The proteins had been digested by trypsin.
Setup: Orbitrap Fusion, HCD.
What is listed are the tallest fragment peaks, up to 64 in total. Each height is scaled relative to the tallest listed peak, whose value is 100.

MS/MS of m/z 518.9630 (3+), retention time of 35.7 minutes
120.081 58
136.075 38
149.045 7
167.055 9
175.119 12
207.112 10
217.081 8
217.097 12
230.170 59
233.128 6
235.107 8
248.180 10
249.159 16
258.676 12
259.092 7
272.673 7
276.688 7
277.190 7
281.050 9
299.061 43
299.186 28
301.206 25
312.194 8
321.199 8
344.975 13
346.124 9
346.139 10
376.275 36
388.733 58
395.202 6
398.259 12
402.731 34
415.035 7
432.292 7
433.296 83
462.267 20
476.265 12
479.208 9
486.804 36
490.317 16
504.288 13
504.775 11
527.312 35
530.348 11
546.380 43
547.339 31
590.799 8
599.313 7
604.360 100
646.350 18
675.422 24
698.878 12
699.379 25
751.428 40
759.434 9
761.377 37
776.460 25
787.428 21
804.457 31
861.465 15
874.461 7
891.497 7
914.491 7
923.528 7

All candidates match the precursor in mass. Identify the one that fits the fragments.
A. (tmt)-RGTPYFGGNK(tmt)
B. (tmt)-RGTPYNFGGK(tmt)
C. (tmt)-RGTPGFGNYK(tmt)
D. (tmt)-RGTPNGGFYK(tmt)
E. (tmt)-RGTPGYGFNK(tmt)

Best fit: A

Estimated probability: 0.99
Peak annotations: 120.08 imm(F) | 136.08 imm(Y) | 230.17 whole tag | 272.67 b3^2 | 312.19 b4-H2O^2 | 321.20 b4^2 | 376.28 y1 | 402.73 b5^2 | 476.27 b6^2 | 490.32 y2 | 504.78 b7^2 | 527.31 b3-NH3 | 547.34 y3 | 604.36 y4 | 751.43 y5 | 776.46 a5 | 787.43 b5-NH3 | 804.46 b5 | 914.49 y6